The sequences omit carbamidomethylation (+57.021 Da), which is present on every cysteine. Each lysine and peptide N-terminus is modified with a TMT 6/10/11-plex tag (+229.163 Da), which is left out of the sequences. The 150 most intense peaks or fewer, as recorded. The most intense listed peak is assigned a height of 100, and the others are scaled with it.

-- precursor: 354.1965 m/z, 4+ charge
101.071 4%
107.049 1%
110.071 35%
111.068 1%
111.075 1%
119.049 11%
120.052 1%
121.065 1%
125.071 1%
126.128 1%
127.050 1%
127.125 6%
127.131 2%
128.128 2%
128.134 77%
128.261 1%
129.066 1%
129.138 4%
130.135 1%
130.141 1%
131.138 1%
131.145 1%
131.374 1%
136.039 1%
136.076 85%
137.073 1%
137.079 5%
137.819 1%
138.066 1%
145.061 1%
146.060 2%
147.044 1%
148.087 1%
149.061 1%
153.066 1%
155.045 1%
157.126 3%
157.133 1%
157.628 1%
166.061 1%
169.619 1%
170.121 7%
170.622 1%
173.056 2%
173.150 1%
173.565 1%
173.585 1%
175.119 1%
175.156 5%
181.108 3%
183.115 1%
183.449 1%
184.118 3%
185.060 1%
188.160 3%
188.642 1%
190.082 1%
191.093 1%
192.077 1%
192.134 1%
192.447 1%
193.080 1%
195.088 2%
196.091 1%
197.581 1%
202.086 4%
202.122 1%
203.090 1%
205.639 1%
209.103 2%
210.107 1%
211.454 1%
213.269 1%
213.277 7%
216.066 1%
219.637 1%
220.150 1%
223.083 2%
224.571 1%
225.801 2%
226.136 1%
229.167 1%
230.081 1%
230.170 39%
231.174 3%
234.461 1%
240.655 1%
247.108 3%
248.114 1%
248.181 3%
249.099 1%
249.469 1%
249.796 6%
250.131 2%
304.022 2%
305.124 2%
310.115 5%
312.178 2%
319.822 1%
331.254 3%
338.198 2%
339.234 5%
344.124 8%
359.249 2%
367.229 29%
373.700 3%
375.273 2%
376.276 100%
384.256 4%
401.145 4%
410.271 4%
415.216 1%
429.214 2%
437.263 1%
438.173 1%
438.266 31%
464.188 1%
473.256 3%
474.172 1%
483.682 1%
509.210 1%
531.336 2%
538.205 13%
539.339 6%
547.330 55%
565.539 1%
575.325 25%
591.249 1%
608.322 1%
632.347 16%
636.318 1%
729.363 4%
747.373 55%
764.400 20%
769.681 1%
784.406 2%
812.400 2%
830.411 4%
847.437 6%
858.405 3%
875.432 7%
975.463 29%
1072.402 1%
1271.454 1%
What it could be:
1) HAHGDQYK - confident, 99%
Theoretical neutral mass: 1412.7566 Da | Intensity explained: 77% | Backbone bonds with an ion: 7 of 7 | Organism: Homo sapiens | Precursor neutral mass: 1412.757 Da | Order not fixed by the main ion series: none
Labelled peaks:
101.071 Imm-Q
110.071 Imm-H
111.075 Imm-H isotope
126.128 reporter ion
127.125 reporter ion
127.131 reporter ion
128.128 reporter ion
128.134 reporter ion
129.138 reporter ion
130.135 reporter ion
130.141 reporter ion
131.138 reporter ion
131.145 reporter ion
136.076 Imm-Y
137.079 Imm-Y isotope
145.061 int GD-CO
173.056 int GD
181.108 int AH-CO
184.118 b1++
188.642 y1++
192.447 b3+++
195.088 int HG
196.091 int HG isotope
209.103 int AH
210.107 int AH isotope
211.454 b4+++
219.637 b2++
230.170 cleaved tag
231.174 cleaved tag isotope
249.796 b5+++
250.131 b5+++ isotope
310.115 int HGD
339.234 a1
359.249 y1-NH3
367.229 b1
376.276 y1
410.271 a2
429.214 b6-H2O++
438.173 int HGDQ
438.266 b2
539.339 y2
547.330 a3
575.325 b3
632.347 b4
729.363 b5-H2O
747.373 b5
847.437 a6
858.405 b6-NH3
875.432 b6

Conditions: Source organism: Homo sapiens. Recorded for this sample: material: esophageal biopsy; multiplexed: Barrett's esophagus, paired adjacent normal and non-Barrett's control biopsies. Enzymatic digestion was performed using trypsin. Data acquired on Q Exactive HF-X. Multiply charged fragments may be listed at their singly charged m/z, since the data were charge-deconvoluted.